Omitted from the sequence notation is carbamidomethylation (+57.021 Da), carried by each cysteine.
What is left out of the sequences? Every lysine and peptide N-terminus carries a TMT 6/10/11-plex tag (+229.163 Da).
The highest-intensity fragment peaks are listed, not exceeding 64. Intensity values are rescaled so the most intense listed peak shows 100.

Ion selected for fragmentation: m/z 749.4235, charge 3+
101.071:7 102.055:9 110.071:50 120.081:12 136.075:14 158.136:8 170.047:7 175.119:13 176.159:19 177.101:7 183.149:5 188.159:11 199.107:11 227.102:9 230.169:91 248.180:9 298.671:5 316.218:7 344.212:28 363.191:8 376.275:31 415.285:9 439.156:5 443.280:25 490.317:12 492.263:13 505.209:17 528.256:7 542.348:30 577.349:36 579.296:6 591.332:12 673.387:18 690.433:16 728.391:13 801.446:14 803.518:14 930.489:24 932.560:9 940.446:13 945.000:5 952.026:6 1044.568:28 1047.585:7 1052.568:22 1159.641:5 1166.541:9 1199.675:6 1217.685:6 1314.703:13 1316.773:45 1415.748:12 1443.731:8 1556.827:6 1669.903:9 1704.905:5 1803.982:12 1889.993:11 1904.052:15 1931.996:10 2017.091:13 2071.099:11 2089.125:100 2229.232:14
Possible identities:
  NVVMQELRDELISNK: 99%
Molecular formula: C91[13C]8H170N24[15N]2O30S | Mass error: -0.9 ppm | Bonds covered: 13 of 14 | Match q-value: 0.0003 | Taxon: Nematostella vectensis | Order not fixed by the main ion series: L7-R8
Peak assignments:
Imm-Q 101.071
Imm-E 102.055
intact tag 230.169
a1 316.218
b1 344.212
y1 376.275
a2 415.285
b2 443.280
y2 490.317
b3 542.348
y3 577.349
b8-18^2 591.332
b4 673.387
y4 690.433
b5 801.446
y5 803.518
b6 930.489
y6 932.560
y14^2 952.026
y7 1047.585
b8 1199.675
b9 1314.703
y9 1316.773
a10 1415.748
b10 1443.731
b11 1556.827
b12 1669.903
y12 1704.905
y13 1803.982

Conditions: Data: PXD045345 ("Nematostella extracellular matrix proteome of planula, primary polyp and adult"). The origin of the sample is Nematostella vectensis. Sample conditions: material: decellularized mesoglea (extracellular matrix). Digestion protease: trypsin. Data acquired on Q Exactive.